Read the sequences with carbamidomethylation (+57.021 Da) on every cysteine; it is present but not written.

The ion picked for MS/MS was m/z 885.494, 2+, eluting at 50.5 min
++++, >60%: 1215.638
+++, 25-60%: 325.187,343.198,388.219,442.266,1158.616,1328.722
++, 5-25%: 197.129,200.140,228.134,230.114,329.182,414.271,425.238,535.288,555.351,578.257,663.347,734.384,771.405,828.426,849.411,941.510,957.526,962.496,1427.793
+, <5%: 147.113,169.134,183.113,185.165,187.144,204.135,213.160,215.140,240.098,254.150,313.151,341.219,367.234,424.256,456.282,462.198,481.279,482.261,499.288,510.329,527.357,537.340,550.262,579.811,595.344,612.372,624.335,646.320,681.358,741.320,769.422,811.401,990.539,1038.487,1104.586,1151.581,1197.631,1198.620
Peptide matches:
1. ITQVIGPVIDAQFPSGK (firm, 99%)
Chemical formula: C81H132N20O24 | Bond coverage: 13 of 16 | Protein match: ATP synthase subunit beta (atpD, P26527) | Species: Synechocystis sp. | Precursor neutral mass: 1768.973 Da
Matched peaks: y1 147.113; y2 204.135; y4 388.219; y5 535.288; y6 663.347; y7 734.384; y8 849.411; y9 962.496; y11 1158.616; y11++ 579.811; y12 1215.638; y13 1328.722; y14 1427.793; b2 215.140; b3 343.198; b4 442.266; b5 555.351; b6 612.372; y6-NH3 646.320; y12-H2O 1197.631; y12-NH3 1198.620; y15-H2O++ 769.422; b2-H2O 197.129; b3-H2O 325.187; b4-H2O 424.256; b4-NH3 425.238; b5-H2O 537.340; b6-NH3 595.344; a2 187.144; a4 414.271; a5 527.357; int. VI-CO 185.165; int. QV-CO 200.140; int. VI 213.160; int. QV 228.134; int. TQ 230.114; int. GPV 254.150; int. TQV 329.182; int. QVI 341.219; int. VIGP 367.234; int. DAQF 462.198; int. PVIDAQ 624.335

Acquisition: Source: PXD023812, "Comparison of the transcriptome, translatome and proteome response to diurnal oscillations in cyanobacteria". The sample was taken from Synechocystis sp. PCC 6803 substr. GT-I. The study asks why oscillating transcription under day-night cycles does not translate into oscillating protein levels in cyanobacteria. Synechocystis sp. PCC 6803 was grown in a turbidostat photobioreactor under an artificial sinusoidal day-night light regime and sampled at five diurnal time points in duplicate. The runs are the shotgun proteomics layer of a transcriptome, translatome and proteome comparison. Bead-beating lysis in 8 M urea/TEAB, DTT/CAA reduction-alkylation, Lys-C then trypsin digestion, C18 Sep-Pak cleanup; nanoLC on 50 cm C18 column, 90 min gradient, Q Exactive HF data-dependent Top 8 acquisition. The sample: strain: PCC 6803 substrain GT-I; material: cells; medium: BG-11; setting: turbidostat photobioreactor, artificial day-night light regime, 7% CO2. Proteolytic enzyme: trypsin. Instrument used: Q Exactive HF. Fragmentation used: HCD.